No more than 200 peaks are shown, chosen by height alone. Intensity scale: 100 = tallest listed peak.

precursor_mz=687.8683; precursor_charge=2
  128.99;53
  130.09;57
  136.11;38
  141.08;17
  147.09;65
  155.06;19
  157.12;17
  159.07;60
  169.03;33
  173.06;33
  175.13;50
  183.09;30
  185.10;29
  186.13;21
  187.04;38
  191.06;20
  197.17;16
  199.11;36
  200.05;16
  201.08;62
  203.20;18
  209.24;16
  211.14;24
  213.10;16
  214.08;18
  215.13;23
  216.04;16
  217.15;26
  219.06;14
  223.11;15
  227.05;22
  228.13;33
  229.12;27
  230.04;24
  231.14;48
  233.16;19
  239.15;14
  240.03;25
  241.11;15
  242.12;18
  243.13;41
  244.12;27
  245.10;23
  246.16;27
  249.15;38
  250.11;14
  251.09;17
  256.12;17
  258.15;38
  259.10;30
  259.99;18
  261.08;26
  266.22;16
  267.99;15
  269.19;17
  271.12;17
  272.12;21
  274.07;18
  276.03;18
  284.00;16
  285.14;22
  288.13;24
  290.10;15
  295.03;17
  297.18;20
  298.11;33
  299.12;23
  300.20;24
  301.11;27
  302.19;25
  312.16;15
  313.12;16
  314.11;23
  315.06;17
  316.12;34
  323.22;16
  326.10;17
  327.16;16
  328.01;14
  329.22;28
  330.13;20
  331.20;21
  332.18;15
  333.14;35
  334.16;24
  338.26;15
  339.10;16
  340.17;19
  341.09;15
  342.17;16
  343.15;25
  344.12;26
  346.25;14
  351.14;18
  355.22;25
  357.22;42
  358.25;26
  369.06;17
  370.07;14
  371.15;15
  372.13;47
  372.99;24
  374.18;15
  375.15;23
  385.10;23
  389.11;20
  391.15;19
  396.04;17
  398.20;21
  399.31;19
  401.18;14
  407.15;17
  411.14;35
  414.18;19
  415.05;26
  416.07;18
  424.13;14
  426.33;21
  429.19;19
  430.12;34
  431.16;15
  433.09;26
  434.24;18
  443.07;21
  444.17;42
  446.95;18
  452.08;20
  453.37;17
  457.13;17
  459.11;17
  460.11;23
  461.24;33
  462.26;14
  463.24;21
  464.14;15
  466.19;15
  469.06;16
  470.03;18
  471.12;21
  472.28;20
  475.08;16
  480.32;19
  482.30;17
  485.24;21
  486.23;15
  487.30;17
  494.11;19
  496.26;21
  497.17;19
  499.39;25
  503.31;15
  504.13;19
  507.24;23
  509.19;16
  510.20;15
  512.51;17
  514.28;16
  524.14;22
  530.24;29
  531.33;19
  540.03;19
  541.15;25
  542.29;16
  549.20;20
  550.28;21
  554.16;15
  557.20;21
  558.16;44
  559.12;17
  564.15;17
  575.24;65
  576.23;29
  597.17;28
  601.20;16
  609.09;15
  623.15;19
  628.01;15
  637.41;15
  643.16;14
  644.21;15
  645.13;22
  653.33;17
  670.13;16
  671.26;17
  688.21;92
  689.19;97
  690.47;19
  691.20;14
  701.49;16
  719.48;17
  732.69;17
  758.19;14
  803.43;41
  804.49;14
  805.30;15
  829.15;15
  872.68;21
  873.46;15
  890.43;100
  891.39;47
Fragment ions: 147.09 [y1 +K], 246.16 [y2 +V], 333.14 [y3 +S], 461.24 [y4 +Q], 575.24 [y5 +N], 803.43 [y7 +DI], 890.43 [y8 +S], 372.13 [b3 +[Gln->pyro-Glu]-QFL], 485.24 [b4 +L], 228.13 [y2-H2O], 231.14 [a2], 344.12 [a3], 462.26 [y4 isotope], 576.23 [y5 isotope], 804.49 [y7 isotope], 891.39 [y8 isotope]
Leading candidate: [Gln->pyro-Glu]-QFLLSDINQSVK (confidence 99%)
Modifications: cyclisation to pyroglutamate on the N-terminus | Chemical formula: C62H99N15O20 | Precursor error: +2.2 ppm | Share of listed intensity explained: 14% | Source protein: Phenylalanine--tRNA ligase, mitochondrial (Fars2, Q99M01) | Organism: Mus musculus

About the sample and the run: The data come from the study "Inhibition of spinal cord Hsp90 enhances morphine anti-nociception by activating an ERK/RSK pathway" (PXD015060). Biological source: Mus musculus. The sample: material: spinal cord lysate; extract: SDS-PAGE gel slice, in-gel trypsin digest. Instrument of acquisition: Orbitrap Fusion Lumos. The fragment scans are low resolution (about ±0.5 m/z).